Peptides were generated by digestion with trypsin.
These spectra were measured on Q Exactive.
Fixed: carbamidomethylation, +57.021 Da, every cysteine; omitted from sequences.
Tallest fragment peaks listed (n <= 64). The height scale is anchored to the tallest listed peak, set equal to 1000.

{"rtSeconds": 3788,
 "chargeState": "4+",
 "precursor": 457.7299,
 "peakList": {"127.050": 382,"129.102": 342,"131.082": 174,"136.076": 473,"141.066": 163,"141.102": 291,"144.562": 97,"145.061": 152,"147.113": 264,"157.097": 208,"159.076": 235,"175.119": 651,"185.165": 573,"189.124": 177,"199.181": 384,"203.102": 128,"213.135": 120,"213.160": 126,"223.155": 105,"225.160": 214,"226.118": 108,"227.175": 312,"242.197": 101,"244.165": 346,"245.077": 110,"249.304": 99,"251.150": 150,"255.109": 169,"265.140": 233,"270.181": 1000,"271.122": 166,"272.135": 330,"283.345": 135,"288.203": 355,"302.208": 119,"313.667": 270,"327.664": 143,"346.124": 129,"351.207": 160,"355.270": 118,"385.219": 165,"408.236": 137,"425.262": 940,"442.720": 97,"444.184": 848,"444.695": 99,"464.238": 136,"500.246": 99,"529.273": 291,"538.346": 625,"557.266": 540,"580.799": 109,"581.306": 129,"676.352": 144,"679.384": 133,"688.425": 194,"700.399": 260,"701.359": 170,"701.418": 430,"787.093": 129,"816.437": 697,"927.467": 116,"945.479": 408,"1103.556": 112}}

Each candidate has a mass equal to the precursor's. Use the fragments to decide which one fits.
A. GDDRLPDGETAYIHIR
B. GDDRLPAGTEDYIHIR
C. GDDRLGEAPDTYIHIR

Best fit: B

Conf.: near certain, 99%
Peak annotations: 131.082: int. GT-CO, 136.076: imm(Y), 141.066: int. GT-H2O, 145.061: a2, 159.076: int. GT, 175.119: y1, 213.135: y3++, 223.155: int. IH-CO, 226.118: int. PAG, 245.077: int. ED, 251.150: int. IH, 272.135: int. DR, 288.203: y2, 327.664: b6++, 346.124: int. TED, 351.207: y5++, 385.219: int. DRL, 408.236: y3-NH3, 425.262: y3, 444.184: b4, 464.238: y7-H2O++, 500.246: int. DDRL, 529.273: a5, 538.346: y4, 557.266: b5, 816.437: y6, 927.467: y7-H2O, 945.479: y7, 1103.556: y9